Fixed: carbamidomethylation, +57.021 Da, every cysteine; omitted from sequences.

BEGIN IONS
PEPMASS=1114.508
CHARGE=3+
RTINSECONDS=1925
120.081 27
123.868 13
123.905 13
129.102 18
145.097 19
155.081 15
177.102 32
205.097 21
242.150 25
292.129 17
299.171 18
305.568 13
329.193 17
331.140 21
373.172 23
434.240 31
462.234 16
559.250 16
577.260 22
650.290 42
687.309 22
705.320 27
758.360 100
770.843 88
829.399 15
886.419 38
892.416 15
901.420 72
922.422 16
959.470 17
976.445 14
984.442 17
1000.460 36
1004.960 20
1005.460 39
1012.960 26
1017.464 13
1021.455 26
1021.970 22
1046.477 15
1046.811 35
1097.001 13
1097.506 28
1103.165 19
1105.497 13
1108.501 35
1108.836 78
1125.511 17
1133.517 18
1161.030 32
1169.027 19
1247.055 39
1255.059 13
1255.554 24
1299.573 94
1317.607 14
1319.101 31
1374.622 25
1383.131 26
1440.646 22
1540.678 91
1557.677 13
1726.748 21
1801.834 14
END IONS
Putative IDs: {"GFSGLDGAKGDAGP(+15.99)AGP(+15.99)KGEPGSP(+15.99)GENGAP(+15.99)GQMGPR": "45%"}
Neutral mass: 3340.502 Da
Interpreted peaks: 120.08 (imm(F)) | 155.08 (internal-PG) | 177.10 (a2) | 205.10 (b2) | 242.15 (internal-P(+15.99)K) | 292.13 (b3) | 299.17 (internal-GP(+15.99)K) | 329.19 (y3) | 331.14 (b4-H2O) | 373.17 (internal-SGLD) | 434.24 (a5) | 462.23 (b5) | 559.25 (b6-H2O) | 577.26 (b6) | 650.29 (y13²⁺) | 687.31 (b8-H2O) | 705.32 (b8) | 758.36 (y7) | 770.84 (y16²⁺) | 829.40 (y8) | 886.42 (y9) | 892.42 (b20-H2O²⁺) | 901.42 (b20²⁺) | 984.44 (y20²⁺) | 1000.46 (y10) | 1005.46 (b11) | 1012.96 (y21²⁺) | 1017.46 (y33³⁺) | 1021.97 (b23²⁺) | 1046.48 (y34³⁺) | 1046.81 (y34³⁺+i) | 1108.50 (precursor-H2O³⁺) | 1108.84 (precursor-NH3³⁺) | 1133.52 (b13) | 1169.03 (y25²⁺) | 1255.06 (y27²⁺) | 1255.55 (y27²⁺+i) | 1299.57 (y13) | 1317.61 (b15) | 1319.10 (y28²⁺) | 1374.62 (b16) | 1383.13 (y30²⁺) | 1440.65 (y31²⁺) | 1540.68 (y16) | 1726.75 (y18) | 1801.83 (b20)

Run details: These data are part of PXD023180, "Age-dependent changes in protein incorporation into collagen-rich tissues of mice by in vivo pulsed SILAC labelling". The specimen is from Mus musculus. Conditions of this sample: treatment: pulsed SILAC heavy lysine diet. Proteins were digested with trypsin. The fragments were produced by HCD.